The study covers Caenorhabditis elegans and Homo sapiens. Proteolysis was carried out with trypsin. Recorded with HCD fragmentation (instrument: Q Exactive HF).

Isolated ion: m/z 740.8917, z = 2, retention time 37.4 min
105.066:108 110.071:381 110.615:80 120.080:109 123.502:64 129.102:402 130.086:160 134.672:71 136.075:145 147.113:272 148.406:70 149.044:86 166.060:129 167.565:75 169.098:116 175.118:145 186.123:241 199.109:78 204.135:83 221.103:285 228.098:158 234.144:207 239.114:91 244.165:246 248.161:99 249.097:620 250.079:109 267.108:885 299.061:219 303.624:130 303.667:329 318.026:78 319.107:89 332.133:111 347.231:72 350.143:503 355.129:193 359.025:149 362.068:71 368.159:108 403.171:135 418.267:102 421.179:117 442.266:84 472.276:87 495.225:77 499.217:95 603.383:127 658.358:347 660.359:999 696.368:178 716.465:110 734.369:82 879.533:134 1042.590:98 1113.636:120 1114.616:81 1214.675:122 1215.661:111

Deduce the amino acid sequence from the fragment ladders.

The precursor has m/z 740.8917 and charge 2+, which gives a neutral mass of 1479.769 Da.

Here is the y series, read from the C-terminus and starting from water plus a proton (19.018):
y1 147.113: +128.095 = K
y2 234.144: +87.031 = S
y3 347.231: +113.087 = L/I
y4 418.267: +71.036 = A
y5 603.383: +185.116 = K(+57.02)
y6 716.465: +113.082 = L/I
y7 879.533: +163.068 = Y
y8 1042.590: +163.057 = Y
y9 1113.636: +71.046 = A
y10 1214.675: +101.039 = T
From the last y ion up to MH+: 266.10 = a mass that would fit E + H

From a start of one proton (1.007), the b ions read from the N-terminal end:
b2 267.108: +266.101 = a mass that would fit E + H
b3 368.159: +101.051 = T

Combined: [266.101 Da]TAYYLK[+57.0215]ALSK. These steps give only the mass of each gap. L is written for L/I.

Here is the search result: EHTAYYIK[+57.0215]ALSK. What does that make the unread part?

EH accounts for the 266.101 gap (calc. 266.102).
Calculated mass 1479.772 Da; observed 1479.769 Da.

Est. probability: 90%
Peak labels: 110.071 [H immonium], 129.102 [y1-H2O], 130.086 [y1-NH3], 136.075 [Y immonium], 147.113 [y1], 234.144 [y2], 239.114 [a2], 249.097 [b2-H2O], 267.108 [b2], 347.231 [y3], 350.143 [b3-H2O], 368.159 [b3], 418.267 [y4], 421.179 [b4-H2O], 499.217 [int TAYY], 603.383 [y5], 716.465 [y6], 879.533 [y7], 1042.590 [y8], 1113.636 [y9], 1214.675 [y10]